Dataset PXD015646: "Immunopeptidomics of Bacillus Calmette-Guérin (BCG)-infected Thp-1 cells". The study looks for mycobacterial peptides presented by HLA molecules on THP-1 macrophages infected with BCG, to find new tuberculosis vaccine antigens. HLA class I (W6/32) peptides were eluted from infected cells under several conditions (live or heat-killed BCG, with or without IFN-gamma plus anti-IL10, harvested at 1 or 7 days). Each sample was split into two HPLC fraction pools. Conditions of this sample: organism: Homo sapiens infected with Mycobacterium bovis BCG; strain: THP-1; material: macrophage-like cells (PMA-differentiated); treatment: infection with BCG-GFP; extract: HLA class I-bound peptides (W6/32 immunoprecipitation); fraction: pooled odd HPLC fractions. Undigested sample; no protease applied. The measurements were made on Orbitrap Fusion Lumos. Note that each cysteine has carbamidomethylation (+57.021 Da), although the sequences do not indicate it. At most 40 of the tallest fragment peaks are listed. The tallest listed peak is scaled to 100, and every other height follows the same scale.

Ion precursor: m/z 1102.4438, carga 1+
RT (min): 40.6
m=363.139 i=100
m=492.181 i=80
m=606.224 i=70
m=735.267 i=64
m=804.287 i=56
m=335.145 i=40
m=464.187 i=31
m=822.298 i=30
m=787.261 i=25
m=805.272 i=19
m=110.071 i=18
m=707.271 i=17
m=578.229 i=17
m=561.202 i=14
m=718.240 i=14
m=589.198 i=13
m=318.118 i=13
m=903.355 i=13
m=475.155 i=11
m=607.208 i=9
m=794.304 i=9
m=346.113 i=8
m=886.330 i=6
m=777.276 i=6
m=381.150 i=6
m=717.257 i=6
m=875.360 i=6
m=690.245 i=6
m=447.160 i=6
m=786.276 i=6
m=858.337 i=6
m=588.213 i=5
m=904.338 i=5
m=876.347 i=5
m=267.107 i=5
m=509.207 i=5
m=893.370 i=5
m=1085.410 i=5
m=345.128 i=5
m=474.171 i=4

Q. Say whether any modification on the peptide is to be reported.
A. Yes, modified as follows: cyclisation to pyroglutamate on the N-terminus.

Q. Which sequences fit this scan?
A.
1. (-17.03)-QNHENESVY (confident, 99%)

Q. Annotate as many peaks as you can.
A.
- H immonium, 110.071
- HE internal, 267.107
- a3, 335.145
- b3, 363.139
- NHE internal, 381.150
- a4, 464.187
- b4-H2O, 474.171
- b4-NH3, 475.155
- b4, 492.181
- a5, 578.229
- b5-H2O, 588.213
- b5-NH3, 589.198
- b5, 606.224
- a6, 707.271
- b6-H2O, 717.257
- b6-NH3, 718.240
- b6, 735.267
- a7, 794.304
- b7-H2O, 804.287
- b7-NH3, 805.272
- b7, 822.298
- b8-H2O, 903.355
- b8-NH3, 904.338
- parent-NH3, 1085.410

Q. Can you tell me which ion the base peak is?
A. Ion b3 is the peak at m/z 363.139: the first 3 residues (QNH), charge 1+.

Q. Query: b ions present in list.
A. b3, b4, b5, b6 and b7.

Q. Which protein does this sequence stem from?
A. Importin subunit alpha-1 (KPNA2, P52292, Homo sapiens), residues 477 to 485.

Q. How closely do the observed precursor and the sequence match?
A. m/z calculated: 1102.4436. Resulting error: +0.2 ppm.